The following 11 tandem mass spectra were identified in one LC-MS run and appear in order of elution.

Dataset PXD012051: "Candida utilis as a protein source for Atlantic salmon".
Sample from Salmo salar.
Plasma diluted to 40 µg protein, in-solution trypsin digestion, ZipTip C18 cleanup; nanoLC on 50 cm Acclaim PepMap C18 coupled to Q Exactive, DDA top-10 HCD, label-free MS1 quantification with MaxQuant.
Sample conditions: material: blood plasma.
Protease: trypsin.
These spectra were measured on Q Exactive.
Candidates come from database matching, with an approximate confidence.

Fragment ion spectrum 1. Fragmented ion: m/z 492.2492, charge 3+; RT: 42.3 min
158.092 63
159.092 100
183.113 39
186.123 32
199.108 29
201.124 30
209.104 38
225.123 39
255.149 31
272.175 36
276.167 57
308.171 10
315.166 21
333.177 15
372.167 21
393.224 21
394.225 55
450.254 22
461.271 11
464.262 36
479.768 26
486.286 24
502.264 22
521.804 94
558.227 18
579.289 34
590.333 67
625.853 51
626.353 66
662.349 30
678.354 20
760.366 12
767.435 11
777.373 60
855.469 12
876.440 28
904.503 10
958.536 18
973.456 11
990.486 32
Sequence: NAWLNVDNSKEGK
Conf.: 99%
Formula: C63H99N19O22
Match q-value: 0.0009
Measured neutral mass: 1473.726 Da
Order taken from the database: N1-W3, N8-S9, E11-K13
Peak identities: 158.092 (a_2); 159.092 (imm(W)); 186.123 (y_2-18); 315.166 (y_3-18); 333.177 (y_3); 372.167 (b_3); 461.271 (y_4); 662.349 (y_6); 777.373 (y_7); 876.440 (y_8); 973.456 (y_9-17); 990.486 (y_9)

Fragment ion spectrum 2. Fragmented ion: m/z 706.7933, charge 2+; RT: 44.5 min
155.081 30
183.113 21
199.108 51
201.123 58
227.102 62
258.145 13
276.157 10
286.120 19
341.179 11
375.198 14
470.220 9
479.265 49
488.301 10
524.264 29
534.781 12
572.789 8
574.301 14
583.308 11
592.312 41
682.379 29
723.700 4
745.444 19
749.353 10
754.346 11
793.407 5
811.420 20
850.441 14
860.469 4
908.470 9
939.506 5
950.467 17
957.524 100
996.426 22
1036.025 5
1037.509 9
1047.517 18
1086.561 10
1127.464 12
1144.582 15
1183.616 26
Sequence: GPMMSC(+57.02)TC(+57.02)LGNGK
Conf.: 90%
Formula: C54H93N17O19S4
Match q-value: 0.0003
Measured neutral mass: 1411.572 Da
Order taken from the database: G1-P2, S5-C6, T7-L9, G10-K13
Peak identities: 155.081 (b_2); 286.120 (b_3); 375.198 (y_4); 749.353 (y_7); 996.426 (y_9); 1127.464 (y_10)

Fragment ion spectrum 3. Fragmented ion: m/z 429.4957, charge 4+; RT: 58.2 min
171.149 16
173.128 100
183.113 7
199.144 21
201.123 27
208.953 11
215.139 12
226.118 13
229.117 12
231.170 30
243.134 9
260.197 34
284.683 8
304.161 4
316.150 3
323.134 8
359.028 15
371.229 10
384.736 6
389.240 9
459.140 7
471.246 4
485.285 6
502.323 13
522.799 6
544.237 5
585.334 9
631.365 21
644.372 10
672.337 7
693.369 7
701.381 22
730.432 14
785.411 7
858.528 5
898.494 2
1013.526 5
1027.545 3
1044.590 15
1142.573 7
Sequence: LSLDNKGEKVEIELK
Conf.: 99%
Formula: C75H131N19O26
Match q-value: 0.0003
Measured neutral mass: 1713.954 Da
Order taken from the database: L1-S2, D4-K6, G7-E8, L14-K15
Peak identities: 173.128 (a_2); 183.113 (b_2-18); 201.123 (b_2); 215.139 (internal EI-28); 229.117 (internal LD); 243.134 (internal EI); 260.197 (y_2); 316.150 (internal SLD); 371.229 (y_3-18); 389.240 (y_3); 471.246 (internal VEIE); 485.285 (y_8-18^2+); 502.323 (y_4); 522.799 (y_9^2+); 631.365 (y_5); 701.381 (y_12^2+); 730.432 (y_6); 858.528 (y_7); 1044.590 (y_9)

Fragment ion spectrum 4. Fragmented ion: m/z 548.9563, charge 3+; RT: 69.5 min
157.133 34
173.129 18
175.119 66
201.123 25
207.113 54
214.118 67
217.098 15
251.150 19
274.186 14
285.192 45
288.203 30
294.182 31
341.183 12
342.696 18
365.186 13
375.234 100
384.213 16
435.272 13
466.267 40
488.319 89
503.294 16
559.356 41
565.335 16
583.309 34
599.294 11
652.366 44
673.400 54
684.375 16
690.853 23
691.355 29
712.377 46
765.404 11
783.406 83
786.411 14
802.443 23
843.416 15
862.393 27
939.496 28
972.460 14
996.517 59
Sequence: AILHNYMENAITVR
Conf.: 99%
Formula: C72H117N21O21S
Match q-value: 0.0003
Measured neutral mass: 1643.847 Da
Order taken from the database: A1-H4, N5-Y6
Peak identities: 157.133 (a_2); 175.119 (y_1); 274.186 (y_2); 375.234 (y_3); 435.272 (b_4); 488.319 (y_4); 559.356 (y_5); 673.400 (y_6); 712.377 (b_6); 802.443 (y_7); 843.416 (b_7); 972.460 (b_8)

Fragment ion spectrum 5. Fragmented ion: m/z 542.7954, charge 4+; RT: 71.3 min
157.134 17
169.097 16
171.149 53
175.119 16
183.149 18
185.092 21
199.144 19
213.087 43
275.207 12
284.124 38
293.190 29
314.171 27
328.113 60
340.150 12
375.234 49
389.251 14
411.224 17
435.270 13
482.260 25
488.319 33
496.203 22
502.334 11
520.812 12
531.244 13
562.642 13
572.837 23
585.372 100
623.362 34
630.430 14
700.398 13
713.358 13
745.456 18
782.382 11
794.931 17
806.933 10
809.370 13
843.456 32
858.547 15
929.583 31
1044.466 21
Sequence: VVDPAPDDLTSQALDKLNKK via the M+1 peak
Conf.: 90%
Formula: C94H159N25O33
Measured neutral mass: 2167.152 Da (M+1 peak)
Order taken from the database: S11-Q12
Peak identities: 169.097 (internal PA); 171.149 (a_2); 185.092 (internal DP-28); 199.144 (b_2); 213.087 (internal DP); 275.207 (y_2); 284.124 (internal DPA); 314.171 (b_3); 328.113 (internal PDD); 389.251 (y_3); 411.224 (b_4); 482.260 (b_5); 496.203 (internal PAPDD); 502.334 (y_4); 520.812 (y_9-17^2+); 562.642 (y_15^3+); 572.837 (y_10^2+); 623.362 (y_11^2+); 630.430 (y_5); 745.456 (y_6); 794.931 (y_14^2+); 809.370 (b_8); 843.456 (y_15^2+); 858.547 (y_7); 929.583 (y_8)

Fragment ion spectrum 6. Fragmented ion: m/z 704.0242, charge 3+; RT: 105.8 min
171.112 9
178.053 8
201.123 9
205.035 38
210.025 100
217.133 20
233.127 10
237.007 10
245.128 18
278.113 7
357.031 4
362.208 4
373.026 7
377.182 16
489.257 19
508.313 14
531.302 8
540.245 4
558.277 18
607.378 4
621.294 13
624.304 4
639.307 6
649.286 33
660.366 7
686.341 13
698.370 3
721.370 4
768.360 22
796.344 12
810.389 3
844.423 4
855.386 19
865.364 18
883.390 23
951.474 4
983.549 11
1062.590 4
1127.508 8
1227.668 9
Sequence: RNFAC(+57.02)FSPFVNYVYVVK
Conf.: 90%
Formula: C101H144N24O24S
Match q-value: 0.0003
Measured neutral mass: 2109.051 Da
Order taken from the database: R1-A4, P8-F9, V10-Y12, Y14-K17
Peak identities: 245.128 (b_4^2+); 362.208 (internal VYV); 377.182 (internal VNY); 489.257 (b_4); 508.313 (y_4); 540.245 (internal NYVY); 607.378 (y_5); 621.294 (a_5); 649.286 (b_5); 768.360 (a_6); 796.344 (b_6); 855.386 (a_7); 865.364 (b_7-18); 883.390 (b_7); 983.549 (y_8); 1127.508 (b_9); 1227.668 (y_10)

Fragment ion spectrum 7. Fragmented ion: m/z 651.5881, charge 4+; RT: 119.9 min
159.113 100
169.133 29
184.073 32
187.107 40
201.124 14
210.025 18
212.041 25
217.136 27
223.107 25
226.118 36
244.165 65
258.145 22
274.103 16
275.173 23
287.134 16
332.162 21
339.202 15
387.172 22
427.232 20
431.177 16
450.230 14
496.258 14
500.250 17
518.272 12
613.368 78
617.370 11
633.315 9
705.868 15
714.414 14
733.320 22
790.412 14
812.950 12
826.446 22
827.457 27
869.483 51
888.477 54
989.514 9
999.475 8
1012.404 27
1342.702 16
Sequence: SVSMIILLTDGMPNSGVSSTPQIQK
Conf.: 90%
Formula: C111H191N29O38S2
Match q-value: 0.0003
Measured neutral mass: 2602.323 Da
Order taken from the database: S1-V2, S3-I5, I6-M12, P13-V17, P21-I23, Q24-K25
Peak identities: 159.113 (a_2); 187.107 (b_2); 258.145 (y_2-17); 274.103 (internal TDG); 275.173 (y_2); 332.162 (internal SMI); 339.202 (internal PQI); 387.172 (b_4-18); 500.250 (b_5-18); 518.272 (b_5); 613.368 (y_5); 714.414 (y_6); 888.477 (y_8); 1342.702 (y_13)

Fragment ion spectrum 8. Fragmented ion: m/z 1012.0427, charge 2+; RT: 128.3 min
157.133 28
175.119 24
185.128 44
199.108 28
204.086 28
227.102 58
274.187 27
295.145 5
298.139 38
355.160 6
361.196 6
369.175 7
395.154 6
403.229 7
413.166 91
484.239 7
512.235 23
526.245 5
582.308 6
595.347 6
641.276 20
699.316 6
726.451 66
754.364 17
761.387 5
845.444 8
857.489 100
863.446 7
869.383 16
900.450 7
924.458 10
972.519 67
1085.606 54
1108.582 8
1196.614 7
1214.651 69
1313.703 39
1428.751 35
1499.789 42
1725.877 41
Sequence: AILPEADVELDMPLIEVR
Conf.: 99%
Formula: C90H151N21O29S
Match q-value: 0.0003
Measured neutral mass: 2022.071 Da
Order taken from the database: A1-I2, P4-E5, P13-I15
Peak identities: 157.133 (a_2); 175.119 (y_1); 185.128 (b_2); 199.108 (internal PE-28); 227.102 (internal PE); 274.187 (y_2); 298.139 (internal PEA); 403.229 (y_3); 413.166 (internal PEAD); 512.235 (internal PEADV); 595.347 (b_6); 641.276 (internal PEADVE); 726.451 (y_6); 857.489 (y_7); 863.446 (y_15^2+); 972.519 (y_8); 1085.606 (y_9); 1214.651 (y_10); 1313.703 (y_11); 1428.751 (y_12); 1499.789 (y_13); 1725.877 (y_15)

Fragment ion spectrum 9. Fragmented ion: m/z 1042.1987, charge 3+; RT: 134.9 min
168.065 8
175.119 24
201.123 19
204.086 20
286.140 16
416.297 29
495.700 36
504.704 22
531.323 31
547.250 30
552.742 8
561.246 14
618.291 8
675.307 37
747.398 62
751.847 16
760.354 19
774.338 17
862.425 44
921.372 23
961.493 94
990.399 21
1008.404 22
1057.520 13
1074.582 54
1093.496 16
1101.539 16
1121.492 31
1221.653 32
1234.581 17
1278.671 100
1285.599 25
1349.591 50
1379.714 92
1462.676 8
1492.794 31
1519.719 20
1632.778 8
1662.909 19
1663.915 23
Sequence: NSERDATM(+15.99)SILDIGLLTGFIVDTDDLKR
Conf.: 99%
Formula: C133H222N36O48S
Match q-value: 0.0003
Measured neutral mass: 3123.574 Da
Order taken from the database: N1-T7, T23-D24, L26-K27
Peak identities: 175.119 (y_1); 201.123 (internal SI); 286.140 (internal DIG); 416.297 (y_3); 495.700 (b_9-18^2+); 504.704 (b_9^2+); 531.323 (y_4); 552.742 (b_10-17^2+); 561.246 (b_10^2+); 675.307 (b_12^2+); 747.398 (y_6); 751.847 (b_14-17^2+); 760.354 (b_14^2+); 774.338 (b_7); 862.425 (y_7); 921.372 (b_8); 961.493 (y_8); 990.399 (b_9-18); 1008.404 (b_9); 1074.582 (y_9); 1093.496 (a_10); 1121.492 (b_10); 1221.653 (y_10); 1234.581 (b_11); 1278.671 (y_11); 1285.599 (b_12-64); 1349.591 (b_12); 1379.714 (y_12); 1462.676 (b_13); 1492.794 (y_13); 1519.719 (b_14); 1632.778 (b_15); 1662.909 (y_15); 1663.915 (y_15 isotope)

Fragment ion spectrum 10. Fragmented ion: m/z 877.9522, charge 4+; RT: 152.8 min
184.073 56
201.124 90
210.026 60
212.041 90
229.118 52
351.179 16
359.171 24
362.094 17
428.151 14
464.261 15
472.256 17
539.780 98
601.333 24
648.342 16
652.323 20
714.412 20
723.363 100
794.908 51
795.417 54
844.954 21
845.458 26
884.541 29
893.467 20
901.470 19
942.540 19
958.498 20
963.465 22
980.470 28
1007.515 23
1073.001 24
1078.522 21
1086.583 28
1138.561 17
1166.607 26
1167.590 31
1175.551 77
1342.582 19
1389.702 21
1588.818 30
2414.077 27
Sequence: HGGVIMGAIGNAVGLMDDLVGGMSGLSDLHAFKLR
Conf.: 90%
Formula: C152H250N44O45S3
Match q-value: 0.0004
Measured neutral mass: 3507.780 Da
Order taken from the database: H1-G3, M6-G7, I9-G10, G14-D17, D18-V20, G21-D28, L29-R35
Peak identities: 351.179 (b_4); 464.261 (b_5); 539.780 (b_12^2+); 652.323 (b_7); 723.363 (b_8); 794.908 (y_15^2+); 884.541 (y_7); 893.467 (b_10); 958.498 (y_18^2+); 1007.515 (b_11); 1086.583 (y_32^3+); 1166.607 (y_22^2+); 1588.818 (y_15)

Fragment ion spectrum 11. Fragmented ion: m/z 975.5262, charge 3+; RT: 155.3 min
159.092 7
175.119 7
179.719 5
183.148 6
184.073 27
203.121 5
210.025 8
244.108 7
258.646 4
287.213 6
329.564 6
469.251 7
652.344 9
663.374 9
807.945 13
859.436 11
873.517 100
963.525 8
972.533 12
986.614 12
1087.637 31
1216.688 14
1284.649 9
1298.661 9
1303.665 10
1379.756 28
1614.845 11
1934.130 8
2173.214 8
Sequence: WGLSLKYNPMLIEYETLPIFELVR
Conf.: 90%
Formula: C140H214N30O36S
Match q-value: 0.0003
Measured neutral mass: 2923.557 Da
Order taken from the database: W1-G2, L3-L11, I12-E13, P18-I19, F20-V23
Peak identities: 159.092 (imm(W)); 175.119 (y_1); 244.108 (b_2); 652.344 (b_11^2+); 663.374 (y_5); 873.517 (y_7); 986.614 (y_8); 1087.637 (y_9); 1216.688 (y_10); 1303.665 (b_11); 1379.756 (y_11)